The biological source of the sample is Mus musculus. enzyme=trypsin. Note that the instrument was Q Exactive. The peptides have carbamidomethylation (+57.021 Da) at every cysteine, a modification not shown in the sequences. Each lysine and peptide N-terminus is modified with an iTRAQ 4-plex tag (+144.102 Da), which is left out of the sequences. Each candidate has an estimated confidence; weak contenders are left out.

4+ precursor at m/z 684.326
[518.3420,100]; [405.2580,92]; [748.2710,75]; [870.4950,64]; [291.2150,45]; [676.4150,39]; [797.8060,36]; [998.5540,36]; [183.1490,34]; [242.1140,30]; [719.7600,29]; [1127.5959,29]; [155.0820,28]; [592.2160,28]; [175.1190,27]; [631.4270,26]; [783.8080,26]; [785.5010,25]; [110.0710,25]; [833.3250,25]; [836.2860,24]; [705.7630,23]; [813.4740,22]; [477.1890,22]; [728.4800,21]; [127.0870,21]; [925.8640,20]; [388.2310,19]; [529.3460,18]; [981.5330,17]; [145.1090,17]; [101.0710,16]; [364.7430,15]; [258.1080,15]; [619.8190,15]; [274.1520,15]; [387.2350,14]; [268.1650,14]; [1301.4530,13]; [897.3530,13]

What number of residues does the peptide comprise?
23 residues.

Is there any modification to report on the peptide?
No.

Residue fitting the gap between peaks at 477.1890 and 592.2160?
Here the gap is 115.0270, a match for aspartate (D) with its residue mass of 115.0269.

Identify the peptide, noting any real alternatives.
{"CGDDEDCFTGHGVAQGVGPIINK": "confident, 99%"}

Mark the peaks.
291.2150 [y_1], 405.2580 [y_2], 518.3420 [y_3], 631.4270 [y_4], 728.4800 [y_5], 364.7430 [y_5++], 785.5010 [y_6], 477.1890 [b_3], 592.2160 [b_4], 836.2860 [b_6], 1301.4530 [b_10], 719.7600 [b_11++], 748.2710 [b_12++], 797.8060 [b_13++], 833.3250 [b_14++], 897.3530 [b_15++], 925.8640 [b_16++], 388.2310 [y_2-NH3], 127.0870 [internal GP-CO], 155.0820 [internal GP], 268.1650 [internal GPI], 101.0710 [immonium Q], 110.0710 [immonium H], 145.1090 [tag ion]

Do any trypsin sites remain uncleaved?
No, none.